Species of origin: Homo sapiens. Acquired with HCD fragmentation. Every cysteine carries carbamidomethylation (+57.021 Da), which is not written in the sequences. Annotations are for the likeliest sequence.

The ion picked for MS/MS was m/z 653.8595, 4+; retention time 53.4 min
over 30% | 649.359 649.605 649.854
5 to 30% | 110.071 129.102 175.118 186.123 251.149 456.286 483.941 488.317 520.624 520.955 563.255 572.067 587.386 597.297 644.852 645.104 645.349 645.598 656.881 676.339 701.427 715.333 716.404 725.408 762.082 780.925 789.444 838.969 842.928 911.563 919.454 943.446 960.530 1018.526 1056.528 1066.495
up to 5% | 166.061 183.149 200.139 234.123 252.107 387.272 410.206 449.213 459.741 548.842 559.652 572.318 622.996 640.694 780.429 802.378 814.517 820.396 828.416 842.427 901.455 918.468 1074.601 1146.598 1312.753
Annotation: 175.12 (y1 +R), 387.27 (y3 +VI), 488.32 (y4 +T), 587.39 (y5 +V), 701.43 (y6 +N), 814.52 (y7 +L), 911.56 (y8 +P), 456.29 (y8 2+), 548.84 (y10 2+ +GK), 1312.75 (y12 +SE), 656.88 (y12 2+), 725.41 (y13 2+ +H), 483.94 (y13 3+), 789.44 (y14 2+ +Q), 838.97 (y15 2+ +V), 559.65 (y15 3+), 960.53 (y18 2+ +GSV), 640.69 (y18 3+), 716.40 (y20 3+ +NI), 762.08 (y21 3+ +H), 780.43 (y14-H2O 2+), 780.93 (y14-NH3 2+), 449.21 (b4-NH3), 563.26 (b5-NH3), 676.34 (b6-NH3), 820.40 (b8-NH3), 410.21 (b8-H2O 2+), 918.47 (b9-H2O), 919.45 (b9-NH3), 459.74 (b9-H2O 2+), 1018.53 (b10-NH3), 1146.60 (b11-NH3), 842.43 (b16-H2O 2+), 842.93 (b16-NH3 2+), 649.36 (precursor-H2O 4+), 649.61 (precursor-NH3 4+), 186.12 (internal GK), 251.15 (internal LH), 252.11 (internal HN), 110.07 (imm(H)), 649.85 (precursor-NH3 4+ M+1)
Likeliest peptide: QSLHNIGSVVQHSEGKPLNVTVIR (0.99)
PTMs: none
Elemental formula: C113H190N36O35
Calculated monoisotopic mass: 2611.4194 Da
Precursor error: -4.0 ppm
Intensity explained: 77%
Backbone bonds with an ion: 15 of 23
Protein match: 26S proteasome non-ATPase regulatory subunit 9 (PSMD9, O00233)
Position in protein: 171-194
Observed mass: 2611.409 Da
Residues whose order the peaks leave open: Q1-L3, N5-I6, G7-V9, S13-E14, G15-K16, V22-I23